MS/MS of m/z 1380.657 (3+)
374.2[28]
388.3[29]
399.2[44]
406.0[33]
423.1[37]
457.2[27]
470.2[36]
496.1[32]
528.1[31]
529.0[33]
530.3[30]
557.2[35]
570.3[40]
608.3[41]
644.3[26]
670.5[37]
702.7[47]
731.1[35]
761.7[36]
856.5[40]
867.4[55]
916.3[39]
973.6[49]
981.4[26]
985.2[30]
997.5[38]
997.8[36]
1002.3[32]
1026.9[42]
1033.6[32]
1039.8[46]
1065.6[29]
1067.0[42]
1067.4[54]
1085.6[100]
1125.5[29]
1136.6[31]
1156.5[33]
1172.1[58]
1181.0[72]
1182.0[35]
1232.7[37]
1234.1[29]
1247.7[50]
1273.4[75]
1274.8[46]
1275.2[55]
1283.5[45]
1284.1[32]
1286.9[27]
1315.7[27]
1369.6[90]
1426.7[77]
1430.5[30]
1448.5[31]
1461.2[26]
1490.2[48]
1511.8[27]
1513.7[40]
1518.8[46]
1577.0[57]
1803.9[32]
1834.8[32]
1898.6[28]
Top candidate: VGYPVGGPFDETALNFDLDGDRQNTNTNVSASDVTVAGAR - 0.90
Mods: none
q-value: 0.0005
Organism: Trichodesmium erythraeum
Precursor neutral mass: 4138.949 Da
Peaks accounted for:
1369.6,y26++
1181.0,y23++
1067.4,y21++
399.2,b4-H2O
856.5,b9-H2O
1232.7,b23++
1834.8,b35++
1033.6,y11
374.2,y4
1511.8,y29++
1461.2,y28++
981.4,y19++

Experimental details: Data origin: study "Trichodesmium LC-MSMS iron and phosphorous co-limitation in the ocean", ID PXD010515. Organism of origin: Trichodesmium erythraeum IMS101. The sample: strain: IMS101. The protease here was trypsin. Which instrument? Orbitrap Fusion. MS2 resolution: low (0.5 m/z tolerance).